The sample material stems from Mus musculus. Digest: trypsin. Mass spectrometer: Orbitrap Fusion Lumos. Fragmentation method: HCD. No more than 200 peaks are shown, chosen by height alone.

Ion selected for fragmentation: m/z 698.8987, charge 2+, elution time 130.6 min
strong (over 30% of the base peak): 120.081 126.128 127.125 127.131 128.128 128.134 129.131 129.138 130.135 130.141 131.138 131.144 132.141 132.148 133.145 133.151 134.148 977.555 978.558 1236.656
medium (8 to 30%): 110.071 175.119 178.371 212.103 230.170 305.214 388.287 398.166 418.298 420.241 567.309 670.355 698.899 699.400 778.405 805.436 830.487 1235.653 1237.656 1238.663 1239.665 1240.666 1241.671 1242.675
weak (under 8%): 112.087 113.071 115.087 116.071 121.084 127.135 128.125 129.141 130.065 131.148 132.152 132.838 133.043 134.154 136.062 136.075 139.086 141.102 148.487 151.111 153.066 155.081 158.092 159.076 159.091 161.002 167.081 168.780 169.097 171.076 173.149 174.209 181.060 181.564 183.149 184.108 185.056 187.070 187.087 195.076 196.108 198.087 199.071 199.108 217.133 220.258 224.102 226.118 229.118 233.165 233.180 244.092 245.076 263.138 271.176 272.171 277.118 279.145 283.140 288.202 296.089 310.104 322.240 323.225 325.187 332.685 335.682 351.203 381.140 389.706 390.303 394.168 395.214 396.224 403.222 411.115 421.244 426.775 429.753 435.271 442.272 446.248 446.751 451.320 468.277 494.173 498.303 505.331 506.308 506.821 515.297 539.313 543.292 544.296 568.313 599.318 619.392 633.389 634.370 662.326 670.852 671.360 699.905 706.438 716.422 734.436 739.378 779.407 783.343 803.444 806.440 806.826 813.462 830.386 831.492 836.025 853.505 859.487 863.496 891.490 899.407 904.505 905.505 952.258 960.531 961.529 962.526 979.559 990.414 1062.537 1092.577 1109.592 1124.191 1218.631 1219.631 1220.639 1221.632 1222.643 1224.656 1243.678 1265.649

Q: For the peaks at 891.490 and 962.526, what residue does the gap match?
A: The distance between the peaks is 71.036, which fits the residue mass of alanine (A), 71.037.

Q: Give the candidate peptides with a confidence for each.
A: (+304.21)-DFPNLAFIR
Certainty: 99%

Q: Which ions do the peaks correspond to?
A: y1 +R at 175.119 | y2 +I at 288.202 | y3 +F at 435.271 | y4 +A at 506.308 | y5 +L at 619.392 | y7 +PN at 830.487 | y8 +F at 977.555 | b1 +(+304.21)-D at 420.241 | b2 +F at 567.309 | b4 +PN at 778.405 | b5 +L at 891.490 | b6 +A at 962.526 | b7 +F at 1109.592 | y1-NH3 at 158.092 | y2-NH3 at 271.176 | y7-NH3 at 813.462 | y8-NH3 at 960.531 | b7-NH3 at 1092.577 | a2 at 539.313 | a5 at 863.496 | p^2 at 698.899 | internal PNL at 325.187 | internal PNLA at 396.224 | internal PNLAF at 543.292 | immonium R-NH3 at 112.087 | immonium F at 120.081 | cleaved tag at 305.214 | reporter ion at 126.128 | reporter ion at 127.125 | reporter ion at 127.131 | reporter ion at 127.135 | reporter ion at 128.125 | reporter ion at 128.128 | reporter ion at 128.134 | reporter ion at 129.131 | reporter ion at 129.138 | reporter ion at 129.141 | reporter ion at 130.135 | reporter ion at 130.141 | reporter ion at 131.138 | reporter ion at 131.144 | reporter ion at 131.148 | reporter ion at 132.141 | reporter ion at 132.148 | reporter ion at 132.152 | reporter ion at 133.145 | reporter ion at 133.151 | reporter ion at 134.148 | reporter ion at 134.154 | immonium F 13C at 121.084 | b1 13C at 421.244 | internal PNLAF 13C at 544.296 | b2 13C at 568.313 | p^2 13C at 699.400 | p^2 13C2 at 699.905 | b4 13C at 779.407 | y7 13C at 831.492 | y8 13C at 978.558 | y8 13C2 at 979.559

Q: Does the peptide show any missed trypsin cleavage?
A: Missed cleavages: none.